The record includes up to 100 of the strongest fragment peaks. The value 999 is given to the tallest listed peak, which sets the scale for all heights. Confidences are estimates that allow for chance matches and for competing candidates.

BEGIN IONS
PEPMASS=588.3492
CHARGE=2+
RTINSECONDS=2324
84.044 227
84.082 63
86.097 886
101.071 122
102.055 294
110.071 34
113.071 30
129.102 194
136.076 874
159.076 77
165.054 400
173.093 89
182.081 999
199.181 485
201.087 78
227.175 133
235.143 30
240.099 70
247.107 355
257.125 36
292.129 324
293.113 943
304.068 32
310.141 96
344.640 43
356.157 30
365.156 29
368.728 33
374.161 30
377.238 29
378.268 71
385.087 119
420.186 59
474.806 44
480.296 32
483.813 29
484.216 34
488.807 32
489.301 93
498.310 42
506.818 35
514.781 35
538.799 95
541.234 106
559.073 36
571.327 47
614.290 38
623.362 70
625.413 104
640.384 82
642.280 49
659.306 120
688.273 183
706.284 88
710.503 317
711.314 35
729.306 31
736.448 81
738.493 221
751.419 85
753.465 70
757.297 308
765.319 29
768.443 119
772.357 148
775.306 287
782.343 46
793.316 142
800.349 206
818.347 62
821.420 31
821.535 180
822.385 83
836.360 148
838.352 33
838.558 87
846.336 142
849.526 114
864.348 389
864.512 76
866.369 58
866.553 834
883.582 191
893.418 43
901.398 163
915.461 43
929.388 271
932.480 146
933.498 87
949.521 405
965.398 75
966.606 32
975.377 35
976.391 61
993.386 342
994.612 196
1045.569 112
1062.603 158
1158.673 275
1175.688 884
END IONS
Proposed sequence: ILKRNIQQY, 0.99
Mass error: +1.4 ppm
Cleavages seen: 7 of 8
Organism: Homo sapiens
Measured neutral mass: 1174.684 Da
Peaks accounted for: 84.044 -> imm Q-NH3; 84.082 -> imm K-NH3; 86.097 -> imm L/I; 101.071 -> imm Q; 136.076 -> imm Y; 182.081 -> y1; 199.181 -> a2; 227.175 -> b2; 257.125 -> internal-QQ; 292.129 -> y2-H2O; 293.113 -> y2-NH3; 310.141 -> y2; 420.186 -> y3-H2O; 488.807 -> b8-H2O++; 489.301 -> b8-NH3++; 625.413 -> b5; 710.503 -> a6; 738.493 -> b6; 821.420 -> y6; 838.558 -> a7; 849.526 -> b7-NH3; 866.553 -> b7; 932.480 -> y7-NH3; 949.521 -> y7; 994.612 -> b8; 1045.569 -> y8-NH3; 1062.603 -> y8; 1175.688 -> precursor

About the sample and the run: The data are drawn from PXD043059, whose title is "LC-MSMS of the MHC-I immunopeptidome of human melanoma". The analysed material came from Homo sapiens. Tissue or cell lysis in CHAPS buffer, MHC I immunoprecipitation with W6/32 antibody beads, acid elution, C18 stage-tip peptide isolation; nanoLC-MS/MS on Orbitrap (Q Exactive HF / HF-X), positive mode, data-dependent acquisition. Experimental condition: extract: MHC class I immunoprecipitated peptides. Take into account that no protease digestion was applied to these peptides.